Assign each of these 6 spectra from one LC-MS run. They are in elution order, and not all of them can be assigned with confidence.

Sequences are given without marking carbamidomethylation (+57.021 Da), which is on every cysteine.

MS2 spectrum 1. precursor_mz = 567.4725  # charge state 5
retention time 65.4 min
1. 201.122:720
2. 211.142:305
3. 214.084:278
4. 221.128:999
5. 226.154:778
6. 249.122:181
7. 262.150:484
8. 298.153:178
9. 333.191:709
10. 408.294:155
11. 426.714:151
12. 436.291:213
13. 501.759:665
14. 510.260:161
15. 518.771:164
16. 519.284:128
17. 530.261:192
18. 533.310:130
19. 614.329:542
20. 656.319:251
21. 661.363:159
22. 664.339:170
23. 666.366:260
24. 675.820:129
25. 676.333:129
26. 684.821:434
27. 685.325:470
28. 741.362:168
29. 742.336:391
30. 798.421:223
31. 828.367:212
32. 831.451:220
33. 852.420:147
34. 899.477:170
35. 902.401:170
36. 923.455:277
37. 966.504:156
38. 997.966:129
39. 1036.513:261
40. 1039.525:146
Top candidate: TVTFM[Oxidation]PKPIFGDN[Deamidated]GSGMHTHQSIWK (prob. 85%); alternatively anything else (prob. 15%)
Peak labels: 201.12: b2, 333.19: y2, 436.29: int. PKPI, 510.26: y8-17(2+), 518.77: y8(2+), 530.26: int. PIFGD, 533.31: y4, 656.32: y11(2+), 661.36: y5, 675.82: y12-18(2+), 684.82: y12(2+), 685.33: y12(2+)+i, 742.34: y13(2+), 798.42: y6, 828.37: y15(2+), 899.48: y7, 997.97: y18-18(2+), 1036.51: y8

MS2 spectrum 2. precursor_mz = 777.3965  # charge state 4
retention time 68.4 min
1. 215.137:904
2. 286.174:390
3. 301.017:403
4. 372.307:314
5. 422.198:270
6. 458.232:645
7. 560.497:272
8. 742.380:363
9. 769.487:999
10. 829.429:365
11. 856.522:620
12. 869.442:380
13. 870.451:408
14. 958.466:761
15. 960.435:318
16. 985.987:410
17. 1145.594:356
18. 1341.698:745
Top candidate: TLAALDTYQATHAAPTHPVLYGMLQAHGR at M+2 (prob. 60%); alternatively anything else (prob. 40%)
Peak labels: 215.14: b2, 286.17: b3, 869.44: y8, 870.45: y8+i, 958.47: b27(3+), 1145.59: y10, 1341.70: y12

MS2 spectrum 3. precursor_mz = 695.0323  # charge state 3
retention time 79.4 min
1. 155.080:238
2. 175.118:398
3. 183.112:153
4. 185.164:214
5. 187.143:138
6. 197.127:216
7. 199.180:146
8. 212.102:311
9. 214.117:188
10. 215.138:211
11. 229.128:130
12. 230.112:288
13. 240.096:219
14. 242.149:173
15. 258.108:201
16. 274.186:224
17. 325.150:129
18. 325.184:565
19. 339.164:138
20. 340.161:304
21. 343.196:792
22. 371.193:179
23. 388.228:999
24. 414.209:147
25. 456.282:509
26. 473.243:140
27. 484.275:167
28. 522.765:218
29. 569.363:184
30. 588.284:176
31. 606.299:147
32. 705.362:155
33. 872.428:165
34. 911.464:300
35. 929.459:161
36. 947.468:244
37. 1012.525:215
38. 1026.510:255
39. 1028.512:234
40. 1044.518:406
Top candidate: ITQLIEQVNPGGQVW[Dioxidation]NVR (prob. 90%)
Peak labels: 155.08: int. PG, 175.12: y1, 187.14: a2, 197.13: b2-18, 212.10: int. NP, 214.12: int. VN, 215.14: b2, 230.11: int. TQ, 240.10: int. EQ-18, 242.15: int. QL, 258.11: int. EQ, 274.19: y2, 325.18: b3-18, 340.16: int. PGGQ, 343.20: b3, 371.19: int. IEQ, 388.23: y3, 456.28: b4, 484.28: int. QLIE, 522.77: y9(2+), 569.36: b5, 588.28: y4-18, 606.30: y4, 705.36: y5, 947.47: y8, 1044.52: y9

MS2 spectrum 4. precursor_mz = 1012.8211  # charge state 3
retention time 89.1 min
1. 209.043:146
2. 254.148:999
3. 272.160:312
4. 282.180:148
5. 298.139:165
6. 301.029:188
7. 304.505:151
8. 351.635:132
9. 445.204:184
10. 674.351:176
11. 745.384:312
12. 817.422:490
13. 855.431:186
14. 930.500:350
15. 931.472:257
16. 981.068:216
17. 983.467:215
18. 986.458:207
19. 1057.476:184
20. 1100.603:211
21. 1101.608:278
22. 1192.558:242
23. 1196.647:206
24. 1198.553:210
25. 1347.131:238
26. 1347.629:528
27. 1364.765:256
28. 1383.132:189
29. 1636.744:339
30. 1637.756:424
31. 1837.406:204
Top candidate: ATVAPAIQHGGHGMAPAEFFNWAQELER at M+1 (prob. 45%); alternatively ATVAPAIQHGGHGMAPAEFFN[Deamidated]WAQELER (prob. 40%); alternatively anything else (prob. 15%)
Peak labels, assuming the first: 254.15: b3-18, 272.16: b3, 282.18: int. PAI, 298.14: int. PAE, 674.35: y5, 745.38: y6, 931.47: y7, 1192.56: y9, 1347.13: y24(2+), 1347.63: y24(2+)+i, 1636.74: y13, 1637.76: y13+i

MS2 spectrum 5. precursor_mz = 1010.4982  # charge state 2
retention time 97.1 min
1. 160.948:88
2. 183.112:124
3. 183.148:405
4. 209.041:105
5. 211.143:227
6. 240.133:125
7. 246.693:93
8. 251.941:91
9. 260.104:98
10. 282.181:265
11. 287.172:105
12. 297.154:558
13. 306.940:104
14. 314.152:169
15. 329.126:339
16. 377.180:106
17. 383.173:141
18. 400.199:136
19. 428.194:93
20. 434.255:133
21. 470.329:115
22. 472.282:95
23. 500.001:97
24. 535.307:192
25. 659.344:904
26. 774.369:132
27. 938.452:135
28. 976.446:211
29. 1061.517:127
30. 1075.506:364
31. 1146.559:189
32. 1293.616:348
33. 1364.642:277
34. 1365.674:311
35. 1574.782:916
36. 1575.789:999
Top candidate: AGMSVPIAFAVW[Oxidation]DGANIER (prob. 90%)
Peak labels: 183.15: int. PI-28, 211.14: int. PI, 260.10: b3, 282.18: int. PIA, 329.13: b4-18, 428.19: b5-18, 659.34: y6, 774.37: y7, 976.45: y8, 1075.51: y9, 1146.56: y10, 1293.62: y11, 1364.64: y12, 1574.78: y14, 1575.79: y14+i

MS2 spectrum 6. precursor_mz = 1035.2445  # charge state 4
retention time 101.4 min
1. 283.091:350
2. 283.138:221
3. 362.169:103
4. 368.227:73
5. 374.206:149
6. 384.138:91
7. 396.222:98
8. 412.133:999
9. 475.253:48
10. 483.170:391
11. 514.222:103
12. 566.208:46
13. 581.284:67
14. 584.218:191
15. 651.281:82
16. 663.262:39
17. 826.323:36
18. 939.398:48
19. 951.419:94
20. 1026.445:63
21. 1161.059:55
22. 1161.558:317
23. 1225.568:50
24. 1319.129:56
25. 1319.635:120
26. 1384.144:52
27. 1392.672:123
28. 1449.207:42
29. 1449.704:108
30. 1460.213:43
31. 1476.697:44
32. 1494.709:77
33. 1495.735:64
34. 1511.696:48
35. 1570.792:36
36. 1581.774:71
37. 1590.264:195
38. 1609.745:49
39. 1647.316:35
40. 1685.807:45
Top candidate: EGPEATPYLPNAIFTTNPFVRPDDYGIPITAQHHDDK at M+1 (prob. 35%); alternatively EGPEATPYLPN[Deamidated]AIFTTNPFVRPDDYGIPITAQHHDDK (prob. 15%); alternatively anything else (prob. 50%)
Peak labels, assuming the first: 283.14: int. PNA, 362.17: int. TPY, 374.21: int. PYL, 396.22: int. LPNA, 475.25: int. TPYL, 514.22: y4, 581.28: y10(2+), 651.28: y5, 951.42: y8, 1161.06: y20(2+), 1161.56: y10, 1319.13: y23(2+), 1319.64: y23(2+)+i, 1384.14: y24-17(2+), 1392.67: y24(2+), 1449.21: y25(2+), 1449.70: y25(2+)+i, 1476.70: y13-18, 1494.71: y13, 1581.77: y28-17(2+), 1590.26: y28(2+), 1609.75: y14, 1685.81: b16-17

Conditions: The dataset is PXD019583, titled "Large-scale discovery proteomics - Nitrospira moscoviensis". Sample organism: Nitrospira moscoviensis. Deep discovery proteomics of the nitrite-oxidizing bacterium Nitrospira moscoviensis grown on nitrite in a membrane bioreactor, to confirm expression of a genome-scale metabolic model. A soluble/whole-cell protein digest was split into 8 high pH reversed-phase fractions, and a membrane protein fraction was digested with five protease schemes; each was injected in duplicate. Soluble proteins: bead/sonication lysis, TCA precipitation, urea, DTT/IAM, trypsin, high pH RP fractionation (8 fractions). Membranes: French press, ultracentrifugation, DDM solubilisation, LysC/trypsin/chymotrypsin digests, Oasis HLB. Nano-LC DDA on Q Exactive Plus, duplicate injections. Digested with trypsin.